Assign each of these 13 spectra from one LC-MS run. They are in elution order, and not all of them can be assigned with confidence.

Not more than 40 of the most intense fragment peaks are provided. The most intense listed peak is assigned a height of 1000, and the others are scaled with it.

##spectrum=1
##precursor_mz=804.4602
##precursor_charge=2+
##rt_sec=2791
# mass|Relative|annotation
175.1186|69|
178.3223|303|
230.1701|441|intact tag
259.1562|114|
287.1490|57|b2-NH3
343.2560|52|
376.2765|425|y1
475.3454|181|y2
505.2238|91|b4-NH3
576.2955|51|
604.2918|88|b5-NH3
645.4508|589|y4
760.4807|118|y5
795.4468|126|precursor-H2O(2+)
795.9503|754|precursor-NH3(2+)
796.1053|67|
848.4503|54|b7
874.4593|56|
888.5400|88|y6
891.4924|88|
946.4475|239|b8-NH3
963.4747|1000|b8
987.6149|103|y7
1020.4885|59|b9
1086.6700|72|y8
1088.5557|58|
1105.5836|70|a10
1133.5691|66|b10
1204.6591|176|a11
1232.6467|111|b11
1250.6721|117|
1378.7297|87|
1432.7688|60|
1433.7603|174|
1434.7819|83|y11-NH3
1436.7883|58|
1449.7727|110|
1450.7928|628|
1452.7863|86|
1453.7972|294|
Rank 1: RFSMVVQDGIVK[TMT6plex] 0.99
Backbone bonds with an ion: 8 of 11 | Order not fixed by the main ion series: R1-M4

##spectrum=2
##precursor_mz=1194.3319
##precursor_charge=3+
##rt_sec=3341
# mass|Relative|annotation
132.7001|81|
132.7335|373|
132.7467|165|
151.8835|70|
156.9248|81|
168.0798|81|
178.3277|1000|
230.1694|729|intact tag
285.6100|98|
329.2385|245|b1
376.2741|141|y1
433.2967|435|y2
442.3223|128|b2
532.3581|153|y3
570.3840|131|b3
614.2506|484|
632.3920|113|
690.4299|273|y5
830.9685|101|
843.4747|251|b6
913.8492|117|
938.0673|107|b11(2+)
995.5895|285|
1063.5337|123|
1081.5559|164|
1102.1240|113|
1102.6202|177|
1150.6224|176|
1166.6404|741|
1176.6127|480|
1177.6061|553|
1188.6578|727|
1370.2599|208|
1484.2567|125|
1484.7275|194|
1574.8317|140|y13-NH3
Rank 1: [TMT6plex]-VIQSADSK[TMT6plex]TK[TMT6plex]ENVNATENC[Carbamidomethyl]ISAVGK[TMT6plex] as its M+1 isotope 0.75; [TMT6plex]-VIQSADSK[TMT6plex]TK[TMT6plex]EN[Deamidated]VNATENC[Carbamidomethyl]ISAVGK[TMT6plex] 0.10
The extra dalton could be deamidation or an isotope peak.

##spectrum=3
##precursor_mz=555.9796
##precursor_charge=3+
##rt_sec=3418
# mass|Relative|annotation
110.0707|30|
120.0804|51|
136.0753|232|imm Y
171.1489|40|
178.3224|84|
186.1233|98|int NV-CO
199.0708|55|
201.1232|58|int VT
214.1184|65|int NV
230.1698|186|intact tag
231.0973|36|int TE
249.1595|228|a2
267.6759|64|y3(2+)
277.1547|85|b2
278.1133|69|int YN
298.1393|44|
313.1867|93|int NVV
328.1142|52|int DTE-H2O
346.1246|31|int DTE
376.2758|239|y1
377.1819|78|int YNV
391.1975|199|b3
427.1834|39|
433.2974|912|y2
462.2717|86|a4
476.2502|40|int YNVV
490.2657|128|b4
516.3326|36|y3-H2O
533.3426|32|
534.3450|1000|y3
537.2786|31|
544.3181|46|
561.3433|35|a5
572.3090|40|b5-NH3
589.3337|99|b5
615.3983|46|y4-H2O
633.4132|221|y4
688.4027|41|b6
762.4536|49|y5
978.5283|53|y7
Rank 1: LYNVVVDTEVTGK[TMT6plex] 0.99
Backbone bonds with an ion: 10 of 12 | Order not fixed by the main ion series: L1-Y2, D7-T8

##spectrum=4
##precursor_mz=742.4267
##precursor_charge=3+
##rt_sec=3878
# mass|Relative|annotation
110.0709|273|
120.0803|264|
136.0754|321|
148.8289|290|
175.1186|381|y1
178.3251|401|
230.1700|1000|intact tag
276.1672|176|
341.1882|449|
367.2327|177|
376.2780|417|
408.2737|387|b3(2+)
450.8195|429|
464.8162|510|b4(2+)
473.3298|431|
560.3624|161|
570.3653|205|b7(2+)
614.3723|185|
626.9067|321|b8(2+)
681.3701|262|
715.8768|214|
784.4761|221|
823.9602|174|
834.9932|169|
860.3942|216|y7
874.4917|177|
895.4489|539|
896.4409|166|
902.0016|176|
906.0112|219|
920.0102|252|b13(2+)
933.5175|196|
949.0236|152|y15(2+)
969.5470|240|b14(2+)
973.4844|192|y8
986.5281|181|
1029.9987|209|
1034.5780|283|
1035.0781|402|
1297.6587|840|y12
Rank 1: [TMT6plex]-VEK[TMT6plex]IPGGIIED[Dehydrated]SC[Carbamidomethyl]VLR 0.55; [TMT6plex]-VEK[TMT6plex]IPGGIIEDS[Dehydrated]C[Carbamidomethyl]VLR 0.20; [TMT6plex]-VEK[TMT6plex]IPGGIIE[Dehydrated]DSC[Carbamidomethyl]VLR 0.10
These differ only in where the modification sits.

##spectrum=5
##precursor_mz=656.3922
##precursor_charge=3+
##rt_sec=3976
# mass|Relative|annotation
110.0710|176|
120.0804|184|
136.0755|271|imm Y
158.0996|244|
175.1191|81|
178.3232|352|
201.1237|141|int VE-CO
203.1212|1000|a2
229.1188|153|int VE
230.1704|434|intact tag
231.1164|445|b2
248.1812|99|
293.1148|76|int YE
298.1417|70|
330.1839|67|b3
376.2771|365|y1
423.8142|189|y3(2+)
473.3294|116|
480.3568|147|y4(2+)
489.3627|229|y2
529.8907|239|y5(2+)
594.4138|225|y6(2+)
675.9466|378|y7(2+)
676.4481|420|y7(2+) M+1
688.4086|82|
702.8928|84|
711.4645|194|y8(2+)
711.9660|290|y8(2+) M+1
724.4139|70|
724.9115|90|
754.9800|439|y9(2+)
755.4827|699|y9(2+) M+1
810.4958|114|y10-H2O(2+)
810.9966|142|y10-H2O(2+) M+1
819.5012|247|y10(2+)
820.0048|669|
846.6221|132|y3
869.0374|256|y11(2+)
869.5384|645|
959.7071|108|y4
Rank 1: MVVESAYEVIK[TMT6plex]LK[TMT6plex] 0.99
Backbone bonds with an ion: 11 of 12 | Order not fixed by the main ion series: M1-V2

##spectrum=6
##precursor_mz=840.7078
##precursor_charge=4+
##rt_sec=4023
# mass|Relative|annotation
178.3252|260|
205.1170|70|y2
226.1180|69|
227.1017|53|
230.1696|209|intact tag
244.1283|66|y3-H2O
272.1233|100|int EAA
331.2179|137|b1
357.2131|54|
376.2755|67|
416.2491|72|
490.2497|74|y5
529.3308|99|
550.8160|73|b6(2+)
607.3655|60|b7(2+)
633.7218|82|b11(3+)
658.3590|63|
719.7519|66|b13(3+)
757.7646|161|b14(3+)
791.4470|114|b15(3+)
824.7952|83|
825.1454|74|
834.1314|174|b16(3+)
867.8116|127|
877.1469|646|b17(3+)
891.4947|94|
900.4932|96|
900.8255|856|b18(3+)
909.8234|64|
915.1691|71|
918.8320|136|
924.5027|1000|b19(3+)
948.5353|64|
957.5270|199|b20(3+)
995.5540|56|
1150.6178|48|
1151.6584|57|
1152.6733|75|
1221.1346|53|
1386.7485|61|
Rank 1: [TMT6plex]-TPGEEK[TMT6plex]INTLK[TMT6plex]EENTQEAAVLN[Deamidated]GVS 0.70; [TMT6plex]-TPGEEK[TMT6plex]INTLK[TMT6plex]EEN[Deamidated]TQEAAVLNGVS 0.10; [TMT6plex]-TPGEEK[TMT6plex]IN[Deamidated]TLK[TMT6plex]EENTQEAAVLNGVS 0.05

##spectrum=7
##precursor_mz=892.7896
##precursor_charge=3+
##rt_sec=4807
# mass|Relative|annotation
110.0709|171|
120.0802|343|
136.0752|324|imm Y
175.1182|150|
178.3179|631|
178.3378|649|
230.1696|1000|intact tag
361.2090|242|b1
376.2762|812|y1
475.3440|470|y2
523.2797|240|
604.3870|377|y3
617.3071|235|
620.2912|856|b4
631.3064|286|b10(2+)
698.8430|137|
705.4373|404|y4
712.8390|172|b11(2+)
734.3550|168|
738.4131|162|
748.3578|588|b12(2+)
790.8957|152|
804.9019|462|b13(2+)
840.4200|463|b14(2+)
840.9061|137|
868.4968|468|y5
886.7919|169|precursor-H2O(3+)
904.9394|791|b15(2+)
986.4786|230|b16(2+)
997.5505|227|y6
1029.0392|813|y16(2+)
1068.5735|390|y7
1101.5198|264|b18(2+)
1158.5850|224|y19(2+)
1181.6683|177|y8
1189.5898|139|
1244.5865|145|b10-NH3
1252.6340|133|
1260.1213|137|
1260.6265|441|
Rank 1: [TMT6plex]-MSGN[Deamidated]GRELGEYALAEYTEVK[TMT6plex] 0.98
Backbone bonds with an ion: 12 of 19 | Order not fixed by the main ion series: S2-N4, G5-E10

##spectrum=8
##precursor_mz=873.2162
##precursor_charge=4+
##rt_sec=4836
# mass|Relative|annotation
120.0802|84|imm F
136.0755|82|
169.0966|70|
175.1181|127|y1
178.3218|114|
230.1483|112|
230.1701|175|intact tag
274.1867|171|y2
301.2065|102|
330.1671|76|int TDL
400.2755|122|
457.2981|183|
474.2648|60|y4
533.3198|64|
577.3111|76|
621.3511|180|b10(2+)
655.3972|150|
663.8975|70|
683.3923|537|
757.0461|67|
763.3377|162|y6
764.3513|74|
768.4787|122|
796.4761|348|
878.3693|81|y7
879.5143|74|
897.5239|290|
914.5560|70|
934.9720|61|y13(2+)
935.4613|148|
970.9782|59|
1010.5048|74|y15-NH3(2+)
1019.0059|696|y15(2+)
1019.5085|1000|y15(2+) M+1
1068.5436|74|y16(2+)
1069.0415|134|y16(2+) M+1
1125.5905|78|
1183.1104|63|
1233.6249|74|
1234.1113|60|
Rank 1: AVGPEITK[TMT6plex]TDLVPAFQNLMK[TMT6plex]DC[Carbamidomethyl]EAEVR 0.90
Backbone bonds with an ion: 9 of 26 | Order not fixed by the main ion series: A1-D10, P13-A14, F15-K20, C22-E23, A24-E25

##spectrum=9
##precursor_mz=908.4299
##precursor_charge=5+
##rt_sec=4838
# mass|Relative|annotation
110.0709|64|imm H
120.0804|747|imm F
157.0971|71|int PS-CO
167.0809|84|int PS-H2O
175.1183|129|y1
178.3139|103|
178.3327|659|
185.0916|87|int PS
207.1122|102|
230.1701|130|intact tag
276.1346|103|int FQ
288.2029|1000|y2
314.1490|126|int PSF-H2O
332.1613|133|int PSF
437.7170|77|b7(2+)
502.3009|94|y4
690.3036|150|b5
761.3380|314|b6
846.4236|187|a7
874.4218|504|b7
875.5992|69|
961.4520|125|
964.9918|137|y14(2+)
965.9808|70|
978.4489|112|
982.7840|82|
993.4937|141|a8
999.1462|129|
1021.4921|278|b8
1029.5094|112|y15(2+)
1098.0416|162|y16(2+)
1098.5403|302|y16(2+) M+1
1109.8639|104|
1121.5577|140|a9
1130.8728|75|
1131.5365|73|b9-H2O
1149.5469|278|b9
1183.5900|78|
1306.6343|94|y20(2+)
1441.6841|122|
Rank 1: FRC[Carbamidomethyl]PEALFQPSFLGM[Oxidation]ESC[Carbamidomethyl]GIHETTFNSIMK[TMT6plex]C[Carbamidomethyl]DVDIR 0.85
Backbone bonds with an ion: 12 of 35 | Order not fixed by the main ion series: F1-E5, P10-E16, S17-I20, T23-D32, V33-D34

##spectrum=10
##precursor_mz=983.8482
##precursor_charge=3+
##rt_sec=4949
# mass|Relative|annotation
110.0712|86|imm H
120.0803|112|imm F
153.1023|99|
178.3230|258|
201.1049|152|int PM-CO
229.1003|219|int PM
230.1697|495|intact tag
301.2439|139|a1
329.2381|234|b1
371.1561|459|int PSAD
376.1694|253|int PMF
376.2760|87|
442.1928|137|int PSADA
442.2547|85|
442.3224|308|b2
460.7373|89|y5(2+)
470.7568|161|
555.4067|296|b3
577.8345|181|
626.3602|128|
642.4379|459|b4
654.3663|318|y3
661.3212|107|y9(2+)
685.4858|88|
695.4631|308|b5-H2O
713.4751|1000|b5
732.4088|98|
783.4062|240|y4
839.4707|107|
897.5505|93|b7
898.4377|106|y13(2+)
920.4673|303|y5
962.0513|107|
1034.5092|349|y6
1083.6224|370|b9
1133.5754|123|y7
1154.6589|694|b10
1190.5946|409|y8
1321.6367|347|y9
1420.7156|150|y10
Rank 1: [TMT6plex]-VIISAPSADAPMFVMGVNHEK[TMT6plex]YD 0.99
Backbone bonds with an ion: 16 of 22 | Order not fixed by the main ion series: P6-S7, A8-D9, P11-F13, K21-D23

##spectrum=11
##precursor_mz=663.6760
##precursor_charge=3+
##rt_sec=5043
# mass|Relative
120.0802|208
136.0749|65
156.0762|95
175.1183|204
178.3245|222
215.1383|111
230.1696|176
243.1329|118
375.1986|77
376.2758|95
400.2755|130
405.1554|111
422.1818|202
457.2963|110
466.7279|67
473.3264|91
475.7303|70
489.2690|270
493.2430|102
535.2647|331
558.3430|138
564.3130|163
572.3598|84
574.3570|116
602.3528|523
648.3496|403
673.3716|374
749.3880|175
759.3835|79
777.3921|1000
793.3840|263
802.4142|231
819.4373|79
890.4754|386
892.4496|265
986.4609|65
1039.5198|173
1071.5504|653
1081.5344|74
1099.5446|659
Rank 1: none found

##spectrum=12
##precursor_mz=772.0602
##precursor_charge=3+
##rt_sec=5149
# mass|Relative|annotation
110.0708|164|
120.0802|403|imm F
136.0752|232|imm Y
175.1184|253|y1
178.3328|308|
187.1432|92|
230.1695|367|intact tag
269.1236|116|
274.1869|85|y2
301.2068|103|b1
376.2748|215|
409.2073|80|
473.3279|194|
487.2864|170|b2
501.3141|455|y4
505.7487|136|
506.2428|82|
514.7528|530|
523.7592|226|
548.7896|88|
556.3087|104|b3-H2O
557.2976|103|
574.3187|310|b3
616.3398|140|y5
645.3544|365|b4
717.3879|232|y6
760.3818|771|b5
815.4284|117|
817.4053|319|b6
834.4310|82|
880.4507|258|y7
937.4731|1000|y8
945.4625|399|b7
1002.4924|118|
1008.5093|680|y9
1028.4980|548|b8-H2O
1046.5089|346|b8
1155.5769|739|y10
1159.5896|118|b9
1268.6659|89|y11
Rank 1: [TMT6plex]-AWSADGQTLFAGYTDNLVR 0.99
Backbone bonds with an ion: 17 of 18 | Order not fixed by the main ion series: N16-L17

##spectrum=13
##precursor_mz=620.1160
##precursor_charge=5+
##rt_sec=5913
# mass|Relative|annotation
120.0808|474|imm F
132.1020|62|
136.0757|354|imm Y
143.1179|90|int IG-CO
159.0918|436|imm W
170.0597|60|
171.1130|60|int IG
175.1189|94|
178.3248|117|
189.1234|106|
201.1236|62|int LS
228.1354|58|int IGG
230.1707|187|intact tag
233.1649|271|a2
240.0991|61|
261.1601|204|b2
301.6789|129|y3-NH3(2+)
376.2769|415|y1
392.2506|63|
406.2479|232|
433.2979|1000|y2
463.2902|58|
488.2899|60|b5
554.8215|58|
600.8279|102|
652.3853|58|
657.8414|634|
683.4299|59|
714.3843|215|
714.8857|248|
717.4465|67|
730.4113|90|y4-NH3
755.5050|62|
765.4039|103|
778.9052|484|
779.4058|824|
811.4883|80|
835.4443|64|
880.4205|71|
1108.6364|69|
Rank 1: LFIGGLSFETTEESLRNYYEQWGK[TMT6plex] 0.60

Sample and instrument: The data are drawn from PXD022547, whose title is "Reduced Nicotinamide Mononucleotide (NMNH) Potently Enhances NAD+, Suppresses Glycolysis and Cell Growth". The sample was obtained from Homo sapiens. Sample details: material: cultured cells. Proteolysis: trypsin. Spectra were acquired by HCD fragmentation; the instrument was Orbitrap Fusion Lumos.